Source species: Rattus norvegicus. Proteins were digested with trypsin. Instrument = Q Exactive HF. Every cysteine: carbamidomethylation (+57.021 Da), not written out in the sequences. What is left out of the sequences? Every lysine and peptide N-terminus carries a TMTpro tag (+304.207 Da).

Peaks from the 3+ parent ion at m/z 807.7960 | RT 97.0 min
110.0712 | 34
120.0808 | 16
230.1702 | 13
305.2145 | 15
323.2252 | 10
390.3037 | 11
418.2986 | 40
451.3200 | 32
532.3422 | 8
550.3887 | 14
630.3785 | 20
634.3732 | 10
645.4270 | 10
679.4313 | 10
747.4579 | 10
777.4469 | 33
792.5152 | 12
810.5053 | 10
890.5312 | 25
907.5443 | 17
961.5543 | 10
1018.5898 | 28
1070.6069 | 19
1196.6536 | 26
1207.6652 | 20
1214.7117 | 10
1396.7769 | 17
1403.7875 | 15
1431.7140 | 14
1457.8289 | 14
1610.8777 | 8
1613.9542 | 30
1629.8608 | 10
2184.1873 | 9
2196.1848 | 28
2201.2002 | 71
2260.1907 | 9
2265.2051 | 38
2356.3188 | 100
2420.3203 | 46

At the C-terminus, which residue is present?
Lysine [K].

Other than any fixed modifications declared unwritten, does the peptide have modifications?
No, nothing to report.

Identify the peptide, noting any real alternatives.
LPDFIQPVHYDLEVK, probability 99%

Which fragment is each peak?
451.3200 = y(1), 550.3887 = y(2), 679.4313 = y(3), 792.5152 = y(4), 907.5443 = y(5), 1070.6069 = y(6), 1207.6652 = y(7), 1403.7875 = y(9), 418.2986 = b(1), 630.3785 = b(3), 777.4469 = b(4), 890.5312 = b(5), 1018.5898 = b(6), 1214.7117 = b(8), 1629.8608 = b(11), 390.3037 = a(1), 110.0712 = imm. H, 120.0808 = imm. F, 305.2145 = tag ion